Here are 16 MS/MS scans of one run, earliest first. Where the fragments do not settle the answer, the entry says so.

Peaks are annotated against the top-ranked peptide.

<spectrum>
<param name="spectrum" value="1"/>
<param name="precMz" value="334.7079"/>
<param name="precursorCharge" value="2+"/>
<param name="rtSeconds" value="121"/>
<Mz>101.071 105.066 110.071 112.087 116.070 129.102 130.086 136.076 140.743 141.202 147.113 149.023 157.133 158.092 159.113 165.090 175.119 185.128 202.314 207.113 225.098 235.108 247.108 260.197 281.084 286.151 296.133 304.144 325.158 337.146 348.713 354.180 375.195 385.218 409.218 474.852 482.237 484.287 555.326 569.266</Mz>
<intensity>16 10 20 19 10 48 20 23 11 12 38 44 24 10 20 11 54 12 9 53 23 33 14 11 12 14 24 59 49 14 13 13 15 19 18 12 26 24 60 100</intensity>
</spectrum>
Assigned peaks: nothing assigned
Leading candidate: unidentified

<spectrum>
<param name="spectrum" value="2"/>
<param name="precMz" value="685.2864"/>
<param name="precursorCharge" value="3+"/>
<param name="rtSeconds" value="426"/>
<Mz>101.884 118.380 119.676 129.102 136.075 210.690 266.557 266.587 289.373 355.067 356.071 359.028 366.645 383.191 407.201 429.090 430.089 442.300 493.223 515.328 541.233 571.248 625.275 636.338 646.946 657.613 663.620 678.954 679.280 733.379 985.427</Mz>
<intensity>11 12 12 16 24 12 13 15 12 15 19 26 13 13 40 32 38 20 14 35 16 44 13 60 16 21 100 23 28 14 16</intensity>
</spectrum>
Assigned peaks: nothing assigned
Leading candidate: unknown

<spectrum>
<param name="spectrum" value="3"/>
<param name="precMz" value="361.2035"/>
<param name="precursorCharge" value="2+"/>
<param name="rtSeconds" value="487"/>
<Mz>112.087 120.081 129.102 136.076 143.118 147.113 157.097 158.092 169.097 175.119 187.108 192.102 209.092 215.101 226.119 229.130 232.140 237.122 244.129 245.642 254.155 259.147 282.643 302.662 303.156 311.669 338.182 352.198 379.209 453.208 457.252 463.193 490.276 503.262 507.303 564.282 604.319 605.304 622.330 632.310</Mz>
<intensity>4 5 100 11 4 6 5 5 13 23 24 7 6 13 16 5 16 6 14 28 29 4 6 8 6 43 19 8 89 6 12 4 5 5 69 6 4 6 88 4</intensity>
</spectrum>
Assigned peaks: nothing assigned
Leading candidate: none found

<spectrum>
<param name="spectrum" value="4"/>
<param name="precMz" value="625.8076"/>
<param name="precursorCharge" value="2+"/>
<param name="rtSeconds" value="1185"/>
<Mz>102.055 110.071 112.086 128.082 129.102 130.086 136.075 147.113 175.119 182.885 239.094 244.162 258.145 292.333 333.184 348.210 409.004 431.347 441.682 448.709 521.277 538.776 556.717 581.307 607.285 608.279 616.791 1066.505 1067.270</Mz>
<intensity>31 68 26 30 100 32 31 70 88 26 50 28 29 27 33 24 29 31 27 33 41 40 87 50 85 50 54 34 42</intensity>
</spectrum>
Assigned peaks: nothing assigned
Leading candidate: no peptide assigned

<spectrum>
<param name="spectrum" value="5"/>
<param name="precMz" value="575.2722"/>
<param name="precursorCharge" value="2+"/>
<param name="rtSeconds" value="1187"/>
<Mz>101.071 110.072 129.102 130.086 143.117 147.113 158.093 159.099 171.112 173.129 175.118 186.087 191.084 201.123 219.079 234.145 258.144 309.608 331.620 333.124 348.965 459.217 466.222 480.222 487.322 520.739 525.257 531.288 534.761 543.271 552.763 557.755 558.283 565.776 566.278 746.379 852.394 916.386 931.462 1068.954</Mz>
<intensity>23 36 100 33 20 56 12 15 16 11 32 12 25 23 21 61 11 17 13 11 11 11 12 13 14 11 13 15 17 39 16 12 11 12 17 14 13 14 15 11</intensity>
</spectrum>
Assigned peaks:
y1-18: 129.102
y2: 234.145
y1: 147.113
p-64^2: 543.271
Imm-H: 110.072
y1-17: 130.086
a2: 191.084
b2: 219.079
y8: 931.462
y6: 746.379
b8: 916.386
b8-64: 852.394
b3: 333.124
Leading candidate: M[Oxidation]ANAHEFVSK
Confidence: 0.80

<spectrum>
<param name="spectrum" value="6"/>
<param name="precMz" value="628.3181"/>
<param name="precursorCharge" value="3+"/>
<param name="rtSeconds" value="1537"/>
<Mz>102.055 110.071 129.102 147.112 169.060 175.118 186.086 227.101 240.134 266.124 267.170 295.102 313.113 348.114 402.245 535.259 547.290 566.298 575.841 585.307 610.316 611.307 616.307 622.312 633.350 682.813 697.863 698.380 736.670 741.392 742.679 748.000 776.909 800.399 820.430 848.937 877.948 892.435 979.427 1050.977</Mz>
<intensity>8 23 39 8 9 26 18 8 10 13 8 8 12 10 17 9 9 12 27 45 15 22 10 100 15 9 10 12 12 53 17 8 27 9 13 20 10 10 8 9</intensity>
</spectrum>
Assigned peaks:
p-18^3: 622.312
y13^2: 741.392
y5: 585.307
y14^2: 776.909
y10^2: 575.841
y1: 175.118
y16^2: 848.937
y11^2: 633.350
y15^2: 820.430
b4-18: 313.113
b2-18: 169.060
y15^3: 547.290
a1: 102.055
Leading candidate: EGGSASEDKRPAIPAQNR
Confidence: 0.90
Modifications: none; Residues the ladder does not order: E1-G2, S6-E7, K9-I13, P14-N17

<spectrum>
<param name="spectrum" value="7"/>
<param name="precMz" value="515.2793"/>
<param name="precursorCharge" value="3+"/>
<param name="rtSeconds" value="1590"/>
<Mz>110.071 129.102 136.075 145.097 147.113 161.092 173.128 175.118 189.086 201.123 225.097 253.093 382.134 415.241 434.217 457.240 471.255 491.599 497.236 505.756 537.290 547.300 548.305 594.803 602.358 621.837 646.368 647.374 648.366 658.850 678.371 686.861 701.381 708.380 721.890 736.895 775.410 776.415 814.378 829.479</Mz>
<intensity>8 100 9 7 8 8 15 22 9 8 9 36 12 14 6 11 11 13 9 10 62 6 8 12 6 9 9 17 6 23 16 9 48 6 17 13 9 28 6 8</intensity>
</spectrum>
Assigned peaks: nothing assigned
Leading candidate: not identified
Several fragments fit a peptide of similar m/z: DHEVLVC[Carbamidomethyl]R/2 at m/z 514.25, with y1 175.118, b2 253.093, b3 382.134, y3 434.217, y4 547.300, y5 646.368, y6 775.410

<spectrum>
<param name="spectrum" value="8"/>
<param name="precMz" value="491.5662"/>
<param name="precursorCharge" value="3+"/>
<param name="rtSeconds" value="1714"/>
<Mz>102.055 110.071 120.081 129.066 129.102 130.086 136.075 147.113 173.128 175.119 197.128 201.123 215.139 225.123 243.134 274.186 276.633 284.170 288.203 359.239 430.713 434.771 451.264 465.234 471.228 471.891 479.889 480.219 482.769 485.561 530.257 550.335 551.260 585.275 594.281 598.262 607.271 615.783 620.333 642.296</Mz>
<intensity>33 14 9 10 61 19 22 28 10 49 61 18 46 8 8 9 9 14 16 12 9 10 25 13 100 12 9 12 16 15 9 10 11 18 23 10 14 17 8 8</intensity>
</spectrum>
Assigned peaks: nothing assigned
Leading candidate: no confident match

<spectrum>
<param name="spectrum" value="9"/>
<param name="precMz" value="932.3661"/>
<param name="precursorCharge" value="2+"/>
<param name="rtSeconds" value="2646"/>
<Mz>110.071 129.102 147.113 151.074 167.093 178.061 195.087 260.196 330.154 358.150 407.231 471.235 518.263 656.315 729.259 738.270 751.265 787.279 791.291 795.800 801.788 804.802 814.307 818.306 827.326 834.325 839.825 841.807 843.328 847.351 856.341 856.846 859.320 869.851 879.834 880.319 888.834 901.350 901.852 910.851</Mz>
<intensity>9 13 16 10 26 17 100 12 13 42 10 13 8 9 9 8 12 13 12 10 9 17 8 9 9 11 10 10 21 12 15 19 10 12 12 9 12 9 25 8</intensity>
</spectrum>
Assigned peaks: nothing assigned
Leading candidate: unidentified

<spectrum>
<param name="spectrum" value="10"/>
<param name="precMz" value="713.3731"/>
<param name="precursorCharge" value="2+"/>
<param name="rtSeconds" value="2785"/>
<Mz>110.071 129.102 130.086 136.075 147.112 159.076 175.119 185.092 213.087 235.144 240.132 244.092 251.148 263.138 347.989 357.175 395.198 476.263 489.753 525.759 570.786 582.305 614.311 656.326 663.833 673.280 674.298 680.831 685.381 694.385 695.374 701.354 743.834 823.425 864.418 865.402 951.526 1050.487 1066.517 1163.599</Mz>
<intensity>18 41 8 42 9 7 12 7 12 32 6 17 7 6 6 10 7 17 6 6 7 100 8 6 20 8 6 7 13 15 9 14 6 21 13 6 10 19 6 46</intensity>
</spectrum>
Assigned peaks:
y10^2: 582.305
y10: 1163.599
Imm-Y: 136.075
a2: 235.144
y7: 823.425
y11^2: 663.833
y8^2: 476.263
y6: 694.385
y1: 175.119
int PD: 213.087
y8: 951.526
int PD-28: 185.092
y3: 395.198
b2: 263.138
int PDKESV: 656.326
Leading candidate: VYPDKESVIYGR
Confidence: 0.98
Modifications: none; Residues the ladder does not order: P3-D4, S7-I9, Y10-G11

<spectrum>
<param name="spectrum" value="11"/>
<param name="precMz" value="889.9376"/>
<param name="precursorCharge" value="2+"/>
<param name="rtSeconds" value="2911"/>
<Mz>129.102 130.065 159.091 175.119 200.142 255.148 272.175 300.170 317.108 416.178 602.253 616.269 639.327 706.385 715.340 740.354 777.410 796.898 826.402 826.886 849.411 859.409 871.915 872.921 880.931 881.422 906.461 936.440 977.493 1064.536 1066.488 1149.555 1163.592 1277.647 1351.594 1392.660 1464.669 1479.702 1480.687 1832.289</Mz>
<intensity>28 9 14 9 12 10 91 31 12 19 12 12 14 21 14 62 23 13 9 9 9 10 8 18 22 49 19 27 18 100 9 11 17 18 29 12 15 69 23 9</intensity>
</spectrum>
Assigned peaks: nothing assigned
Leading candidate: no peptide assigned

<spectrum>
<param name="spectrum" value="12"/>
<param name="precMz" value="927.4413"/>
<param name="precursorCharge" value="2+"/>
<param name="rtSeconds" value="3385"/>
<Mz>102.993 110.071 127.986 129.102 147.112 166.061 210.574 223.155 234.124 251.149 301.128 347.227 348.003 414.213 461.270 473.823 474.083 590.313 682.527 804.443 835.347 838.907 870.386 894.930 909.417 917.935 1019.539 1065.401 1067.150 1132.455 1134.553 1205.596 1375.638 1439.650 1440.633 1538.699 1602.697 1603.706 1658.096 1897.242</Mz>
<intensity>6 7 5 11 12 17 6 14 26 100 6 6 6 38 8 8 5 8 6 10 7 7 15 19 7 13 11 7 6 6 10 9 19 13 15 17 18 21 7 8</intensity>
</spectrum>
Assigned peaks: nothing assigned
Leading candidate: unassigned

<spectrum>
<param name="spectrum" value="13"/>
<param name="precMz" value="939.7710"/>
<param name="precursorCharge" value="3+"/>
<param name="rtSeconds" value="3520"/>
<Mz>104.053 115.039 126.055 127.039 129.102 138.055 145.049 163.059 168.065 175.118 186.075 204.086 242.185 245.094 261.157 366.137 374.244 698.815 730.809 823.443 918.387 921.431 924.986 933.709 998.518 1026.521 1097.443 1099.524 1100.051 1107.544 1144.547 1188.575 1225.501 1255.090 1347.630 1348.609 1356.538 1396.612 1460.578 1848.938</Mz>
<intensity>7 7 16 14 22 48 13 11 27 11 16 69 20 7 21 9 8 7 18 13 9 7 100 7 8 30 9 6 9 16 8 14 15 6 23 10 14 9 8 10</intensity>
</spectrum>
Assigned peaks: nothing assigned
Leading candidate: none found

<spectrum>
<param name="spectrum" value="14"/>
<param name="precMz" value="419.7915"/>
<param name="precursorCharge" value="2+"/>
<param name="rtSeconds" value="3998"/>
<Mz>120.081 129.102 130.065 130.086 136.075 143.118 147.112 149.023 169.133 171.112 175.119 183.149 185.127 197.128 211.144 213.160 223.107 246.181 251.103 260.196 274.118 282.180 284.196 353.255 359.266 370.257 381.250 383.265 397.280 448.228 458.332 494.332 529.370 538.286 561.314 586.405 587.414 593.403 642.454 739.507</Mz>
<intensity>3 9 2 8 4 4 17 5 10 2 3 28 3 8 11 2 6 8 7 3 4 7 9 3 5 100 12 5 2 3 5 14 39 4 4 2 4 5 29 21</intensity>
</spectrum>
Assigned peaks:
y7^2: 370.257
y5: 529.370
y6: 642.454
int PI-28: 183.149
y7: 739.507
y1: 147.112
int PIAVL: 494.332
b4: 381.250
int PI: 211.144
a2: 169.133
y1-18: 129.102
int IAV: 284.196
y1-17: 130.086
b2: 197.128
y2: 246.181
int PIA: 282.180
int AVLV: 383.265
y3: 359.266
b6: 593.403
y4: 458.332
int AV-28: 143.118
int IA: 185.127
a4: 353.255
int IAVL: 397.280
int VL: 213.160
int AV: 171.112
Leading candidate: VPIAVLVK
Confidence: 0.99
Modifications: none; Residues the ladder does not order: none

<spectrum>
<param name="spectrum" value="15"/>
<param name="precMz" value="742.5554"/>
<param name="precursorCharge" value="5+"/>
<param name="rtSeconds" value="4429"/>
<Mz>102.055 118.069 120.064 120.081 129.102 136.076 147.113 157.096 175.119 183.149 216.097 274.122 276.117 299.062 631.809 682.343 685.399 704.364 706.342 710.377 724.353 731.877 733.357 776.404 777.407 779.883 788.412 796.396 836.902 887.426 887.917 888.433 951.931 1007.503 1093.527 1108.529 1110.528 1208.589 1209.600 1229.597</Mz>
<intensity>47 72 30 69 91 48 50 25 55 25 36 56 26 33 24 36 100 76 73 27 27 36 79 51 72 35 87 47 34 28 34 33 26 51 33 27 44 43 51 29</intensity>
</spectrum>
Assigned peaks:
y1-18: 129.102
y8: 788.412
y15^2: 706.342
Imm-F: 120.081
y13: 1209.600
y10-17: 1007.503
y1: 147.113
Imm-E: 102.055
b14^2: 796.396
b12^2: 682.343
b13^2: 731.877
y16^2: 779.883
y17^2: 836.902
y18^2: 887.426
y19^2: 951.931
b11^2: 631.809
Leading candidate: SKEEKFPTTVDTVESQETNFSDAGGHVPAESSLGK
Confidence: 0.90
Modifications: none; Protein match: Uncharacterized protein (AXG93_163s1270, A0A176VCA7); Protein positions: 783-817; Taxon: Marchantia polymorpha; Residues the ladder does not order: S1-D11, S15-Q16, S21-D22, A23-V27, P28-G34

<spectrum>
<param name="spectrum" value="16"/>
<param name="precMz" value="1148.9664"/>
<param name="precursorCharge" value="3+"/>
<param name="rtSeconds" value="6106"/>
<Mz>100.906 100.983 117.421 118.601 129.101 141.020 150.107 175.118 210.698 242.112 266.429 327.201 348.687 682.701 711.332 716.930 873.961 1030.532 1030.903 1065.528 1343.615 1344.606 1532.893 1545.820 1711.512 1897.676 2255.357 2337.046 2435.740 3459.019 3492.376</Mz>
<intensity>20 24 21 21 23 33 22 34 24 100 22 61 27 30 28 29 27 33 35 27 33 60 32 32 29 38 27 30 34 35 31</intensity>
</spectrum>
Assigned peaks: nothing assigned
Leading candidate: no reliable match

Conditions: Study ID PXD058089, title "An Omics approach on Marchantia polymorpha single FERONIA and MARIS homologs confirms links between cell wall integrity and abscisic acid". The sample was obtained from Marchantia polymorpha. The digesting enzyme was trypsin. Measured on Q Exactive Plus (HCD).